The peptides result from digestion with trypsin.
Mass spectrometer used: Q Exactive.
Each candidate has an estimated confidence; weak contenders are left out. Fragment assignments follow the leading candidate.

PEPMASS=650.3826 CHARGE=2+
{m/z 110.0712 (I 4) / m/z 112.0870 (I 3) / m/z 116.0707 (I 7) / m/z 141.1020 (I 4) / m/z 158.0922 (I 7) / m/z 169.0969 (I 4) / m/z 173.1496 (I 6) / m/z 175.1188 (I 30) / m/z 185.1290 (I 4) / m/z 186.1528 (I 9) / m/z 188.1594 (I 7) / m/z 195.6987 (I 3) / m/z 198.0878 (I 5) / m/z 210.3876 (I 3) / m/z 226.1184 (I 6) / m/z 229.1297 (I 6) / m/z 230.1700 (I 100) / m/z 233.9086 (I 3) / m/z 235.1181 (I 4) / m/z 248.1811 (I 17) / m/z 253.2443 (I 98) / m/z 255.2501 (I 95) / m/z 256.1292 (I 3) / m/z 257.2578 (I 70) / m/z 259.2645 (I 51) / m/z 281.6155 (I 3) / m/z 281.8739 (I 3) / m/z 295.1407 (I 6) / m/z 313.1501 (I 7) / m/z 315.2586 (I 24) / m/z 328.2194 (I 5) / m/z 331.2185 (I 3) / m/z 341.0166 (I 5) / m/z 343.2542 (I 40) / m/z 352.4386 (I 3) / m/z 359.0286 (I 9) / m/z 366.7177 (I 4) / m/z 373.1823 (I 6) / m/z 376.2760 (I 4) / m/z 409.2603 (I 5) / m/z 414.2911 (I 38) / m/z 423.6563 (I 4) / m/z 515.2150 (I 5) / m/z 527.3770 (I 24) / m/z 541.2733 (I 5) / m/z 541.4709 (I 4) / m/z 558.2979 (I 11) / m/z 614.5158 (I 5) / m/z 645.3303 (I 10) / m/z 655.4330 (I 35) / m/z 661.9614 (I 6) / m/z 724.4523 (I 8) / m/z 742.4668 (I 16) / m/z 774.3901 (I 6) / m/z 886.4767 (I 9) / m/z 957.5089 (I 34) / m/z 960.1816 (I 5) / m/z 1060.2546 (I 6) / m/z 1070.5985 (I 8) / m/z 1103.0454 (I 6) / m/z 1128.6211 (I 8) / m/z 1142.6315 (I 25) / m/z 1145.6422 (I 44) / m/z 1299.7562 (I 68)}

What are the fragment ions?
112.0870 (Imm-R-17); 158.0922 (y1-17); 175.1188 (y1); 226.1184 (int. PAG); 229.1297 (y2-17); 230.1700 (tag ion); 256.1292 (int. SPA); 295.1407 (int. QSP-18); 313.1501 (int. QSP); 315.2586 (a1); 343.2542 (b1); 373.1823 (y4-17); 414.2911 (b2); 527.3770 (b3); 541.2733 (y6-17); 558.2979 (y6); 645.3303 (y7); 655.4330 (b4); 724.4523 (b5-18); 742.4668 (b5); 886.4767 (y9); 957.5089 (y10); 1299.7562 (p)

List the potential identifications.
1. [+229.1629]-IALQSPAGSAR - 99%

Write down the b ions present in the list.
b1, b2, b3, b4 and b5.